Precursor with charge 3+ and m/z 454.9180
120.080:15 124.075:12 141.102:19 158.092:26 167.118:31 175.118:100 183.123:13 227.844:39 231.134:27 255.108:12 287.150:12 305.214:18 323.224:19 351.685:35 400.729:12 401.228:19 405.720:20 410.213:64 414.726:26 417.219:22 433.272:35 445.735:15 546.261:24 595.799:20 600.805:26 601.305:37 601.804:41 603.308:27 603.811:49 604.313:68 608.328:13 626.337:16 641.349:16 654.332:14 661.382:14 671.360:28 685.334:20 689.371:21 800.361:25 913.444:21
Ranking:
* (tmtpro)-QIDRENQR 0.99
Error: -1.1 ppm
Bonds covered: 5 of 7
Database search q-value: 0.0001
Source protein: Cilia- and flagella-associated protein 97 (CFAP97, Q9P2B7)
Protein positions: 386-393
Species: Homo sapiens
Neutral mass: 1361.732 Da
Order not fixed by the main ion series: I2-D3, N6-Q7
Identified fragments: y1 = 175.118; y3 = 417.219; y4 = 546.261; y5(2+) = 351.685; b1 = 433.272; b3 = 661.382; y1-NH3 = 158.092; y5-NH3 = 685.334; y6-NH3 = 800.361; y7-NH3 = 913.444; b4-NH3(2+) = 400.729; tag ion = 305.214

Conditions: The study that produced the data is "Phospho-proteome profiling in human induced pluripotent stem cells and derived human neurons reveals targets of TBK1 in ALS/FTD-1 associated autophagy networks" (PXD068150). The material is from Homo sapiens. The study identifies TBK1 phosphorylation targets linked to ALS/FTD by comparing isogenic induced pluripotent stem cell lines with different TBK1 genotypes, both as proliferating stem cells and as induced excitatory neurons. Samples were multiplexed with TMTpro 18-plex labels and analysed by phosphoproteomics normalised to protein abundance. Recorded for this sample: method: TMTpro 18-plex, Orbitrap HCD MS2. The sample was digested using trypsin. Fragmented by HCD.